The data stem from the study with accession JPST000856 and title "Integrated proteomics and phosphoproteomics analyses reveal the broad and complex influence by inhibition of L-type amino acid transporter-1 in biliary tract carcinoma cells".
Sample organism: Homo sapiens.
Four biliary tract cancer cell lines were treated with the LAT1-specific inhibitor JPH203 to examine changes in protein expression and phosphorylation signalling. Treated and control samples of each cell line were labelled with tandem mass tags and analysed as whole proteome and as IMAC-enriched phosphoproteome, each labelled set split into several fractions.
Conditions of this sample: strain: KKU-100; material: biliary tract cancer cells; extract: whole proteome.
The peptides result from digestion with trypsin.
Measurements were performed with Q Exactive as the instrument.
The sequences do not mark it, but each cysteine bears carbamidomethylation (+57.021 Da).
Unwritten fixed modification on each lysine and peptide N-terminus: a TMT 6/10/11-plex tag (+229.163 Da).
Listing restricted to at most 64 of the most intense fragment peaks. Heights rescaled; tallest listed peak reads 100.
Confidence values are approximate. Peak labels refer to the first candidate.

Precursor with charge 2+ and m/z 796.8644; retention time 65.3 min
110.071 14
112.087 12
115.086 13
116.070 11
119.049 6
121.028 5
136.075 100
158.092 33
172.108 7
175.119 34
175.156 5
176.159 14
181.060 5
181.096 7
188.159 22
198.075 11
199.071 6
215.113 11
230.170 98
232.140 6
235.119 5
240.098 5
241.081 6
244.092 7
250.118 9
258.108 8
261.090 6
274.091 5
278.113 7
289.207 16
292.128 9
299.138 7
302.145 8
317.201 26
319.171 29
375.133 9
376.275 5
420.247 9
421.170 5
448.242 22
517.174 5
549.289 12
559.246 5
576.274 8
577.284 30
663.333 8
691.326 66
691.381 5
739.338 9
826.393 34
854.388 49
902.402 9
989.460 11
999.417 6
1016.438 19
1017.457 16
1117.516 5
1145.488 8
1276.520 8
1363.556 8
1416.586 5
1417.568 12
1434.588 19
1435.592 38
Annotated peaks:
175.12  y1 +R
232.14  y2 +G
319.17  y3 +S
576.27  y5 +QE
739.34  y6 +Y
902.40  y7 +Y
1016.44  y8 +N
1145.49  y9 +E
1276.52  y10 +M
317.20  b1 +S
448.24  b2 +M
577.28  b3 +E
691.33  b4 +N
854.39  b5 +Y
1017.46  b6 +Y
158.09  y1-17
215.11  y2-17
302.15  y3-17
559.25  y5-17
999.42  y8-17
289.21  a1
420.25  a2
549.29  a3
663.33  a4
826.39  a5
989.46  a6
240.10  QE-18 internal
244.09  EN internal
250.12  NY-28 internal
258.11  QE internal
261.09  ME internal
278.11  NY internal
292.13  YQ internal
375.13  MEN internal
421.17  YQE internal
112.09  R-17 immonium
136.08  Y immonium
230.17  tag ion
Candidate sequences: {"SMENYYQESGR": "secure, 99%"}
Mods: only the fixed ones
Elemental formula: C64[13C]4H102N17[15N]O24S
Calculated monoisotopic mass: 1591.7140 Da
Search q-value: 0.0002
Protein match: ATP-dependent DNA helicase Q1 (RECQL, P46063)
Position in protein: 394-404
Precursor neutral mass: 1591.714 Da
Residues the ladder does not order: Q7-E8